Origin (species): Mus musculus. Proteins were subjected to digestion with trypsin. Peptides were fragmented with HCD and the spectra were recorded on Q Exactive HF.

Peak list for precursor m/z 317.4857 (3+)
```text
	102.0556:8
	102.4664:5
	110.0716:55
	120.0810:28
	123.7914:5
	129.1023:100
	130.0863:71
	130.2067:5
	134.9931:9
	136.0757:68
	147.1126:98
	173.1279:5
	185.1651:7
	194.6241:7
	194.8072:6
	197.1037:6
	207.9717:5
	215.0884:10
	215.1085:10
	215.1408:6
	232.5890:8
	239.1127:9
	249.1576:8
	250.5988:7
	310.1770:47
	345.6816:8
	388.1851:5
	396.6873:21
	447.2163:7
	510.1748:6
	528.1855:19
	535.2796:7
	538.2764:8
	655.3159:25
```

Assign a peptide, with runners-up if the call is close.
  GTHCELYK	very high

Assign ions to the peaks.
imm(E): 102.0556
imm(H): 110.0716
y1-H2O+: 129.1023
y1-NH3+: 130.0863
imm(Y): 136.0757
y1+: 147.1126
int(TH): 239.1127
y2+: 310.1770
y6++: 396.6873
y7++: 447.2163
b5-H2O+: 510.1748
b5+: 528.1855
y4-NH3+: 535.2796
y5+: 655.3159

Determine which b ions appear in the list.
b5.